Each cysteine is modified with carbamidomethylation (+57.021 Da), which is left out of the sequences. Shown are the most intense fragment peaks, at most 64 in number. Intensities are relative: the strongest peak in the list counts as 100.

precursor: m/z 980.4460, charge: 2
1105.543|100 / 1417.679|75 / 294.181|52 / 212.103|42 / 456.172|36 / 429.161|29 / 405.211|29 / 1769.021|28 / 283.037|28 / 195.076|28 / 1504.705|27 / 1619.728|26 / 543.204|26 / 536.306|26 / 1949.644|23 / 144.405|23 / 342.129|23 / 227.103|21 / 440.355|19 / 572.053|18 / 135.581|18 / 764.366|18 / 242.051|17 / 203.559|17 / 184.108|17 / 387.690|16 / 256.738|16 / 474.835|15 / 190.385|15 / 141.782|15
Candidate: NPEDSPNTPDDLEIEFK (0.90)
PTMs: none
Theoretical neutral mass: 1958.8745 Da
Precursor mass error: +1.5 ppm
Share of listed intensity explained: 66%
Cleavages seen: 7 of 16
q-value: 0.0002
From protein: Argininosuccinate synthase (ASS1, A0A671YR20)
Position in protein: 238-254
Precursor neutral mass: 1958.877 Da
Fragment annotation: 184.108 -> a2; 195.076 -> b2-NH3; 212.103 -> b2; 227.103 -> internal PE; 294.181 -> y2; 342.129 -> internal PED; 405.211 -> y3-H2O; 429.161 -> internal PEDS; 456.172 -> b4; 536.306 -> y4; 543.204 -> b5; 1105.543 -> y9; 1417.679 -> y12; 1504.705 -> y13; 1619.728 -> y14

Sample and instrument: This one is from Sparus aurata. Proteins were cut into peptides with trypsin. Source instrument: Q Exactive.